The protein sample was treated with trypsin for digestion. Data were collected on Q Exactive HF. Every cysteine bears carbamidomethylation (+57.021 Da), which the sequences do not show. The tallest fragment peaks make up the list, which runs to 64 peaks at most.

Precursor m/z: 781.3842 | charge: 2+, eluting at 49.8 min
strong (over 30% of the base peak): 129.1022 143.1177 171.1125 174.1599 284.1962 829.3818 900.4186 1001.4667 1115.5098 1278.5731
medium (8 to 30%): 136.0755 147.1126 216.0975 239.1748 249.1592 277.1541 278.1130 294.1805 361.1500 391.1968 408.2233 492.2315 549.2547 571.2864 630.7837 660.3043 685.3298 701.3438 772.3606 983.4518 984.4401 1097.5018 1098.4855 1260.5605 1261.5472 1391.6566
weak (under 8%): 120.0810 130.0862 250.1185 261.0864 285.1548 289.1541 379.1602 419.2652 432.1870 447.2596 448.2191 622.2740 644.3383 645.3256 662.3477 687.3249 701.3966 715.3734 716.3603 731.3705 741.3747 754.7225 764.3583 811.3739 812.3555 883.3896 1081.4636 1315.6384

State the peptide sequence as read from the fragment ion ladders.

The precursor ion at m/z 781.3842 carries charge 2+, so its neutral mass is 1560.754 Da.

y ladder from the C-terminus, baseline water + proton = 19.018:
y1 147.1126: +128.0948 = K
y2 294.1805: +147.0679 = F
y3 408.2233: +114.0428 = N
y4 571.2864: +163.0631 = Y
y5 685.3298: +114.0434 = N
y6 772.3606: +87.0308 = S
y7 829.3818: +57.0212 = G
y8 900.4186: +71.0368 = A
y9 1001.4667: +101.0481 = T
y10 1115.5098: +114.0431 = N
y11 1278.5731: +163.0633 = Y
y12 1391.6566: +113.0835 = L/I
Final y -> MH+: 170.10 = a gap that fits A + V, or G + L/I (order open)

b series, read from the N-terminus, starting from a proton (1.007):
b2 171.1125: +170.1052 = a gap that fits A + V, or G + L/I (order open)
b3 284.1962: +113.0837 = L/I
b4 447.2596: +163.0634 = Y
b6 662.3477: +215.0881 = a gap that fits N + T, or Q + S (order open)

The steps fix {170.1052}LYNTAGSNYNFK, where a mass stands for residues that they leave open. Each L may be isoleucine.

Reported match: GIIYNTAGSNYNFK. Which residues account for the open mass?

GI weighs 170.106, for the gap of 170.1052.
Peptide mass: 1560.757 Da (calculated).

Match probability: 99%
Fragment annotation:
829.3818  y7
1115.5098  y10
900.4186  y8
284.1962  b3
1278.5731  y11
1001.4667  y9
129.1022  y1-H2O
171.1125  b2
143.1177  a2
1098.4855  y10-NH3
136.0755  immonium Y
1261.5472  y11-NH3
278.1130  int(YN)
772.3606  y6
408.2233  y3
1097.5018  y10-H2O
571.2864  y4
277.1541  y2-NH3
391.1968  y3-NH3
685.3298  y5
294.1805  y2
147.1126  y1
630.7837  y11-H2O^2+
1260.5605  y11-H2O
549.2547  y10-H2O^2+
1391.6566  y12
361.1500  int(YNT-H2O)
492.2315  y9-H2O^2+
216.0975  int(NT)
983.4518  y9-H2O
984.4401  y9-NH3
379.1602  int(YNT)
687.3249  y12-H2O^2+
812.3555  y7-NH3
883.3896  y8-NH3
419.2652  a4
716.3603  b7-NH3
447.2596  b4
130.0862  y1-NH3
645.3256  b6-NH3
644.3383  b6-H2O
811.3739  y7-H2O
715.3734  b7-H2O
120.0810  immonium F
662.3477  b6
250.1185  int(YN-CO)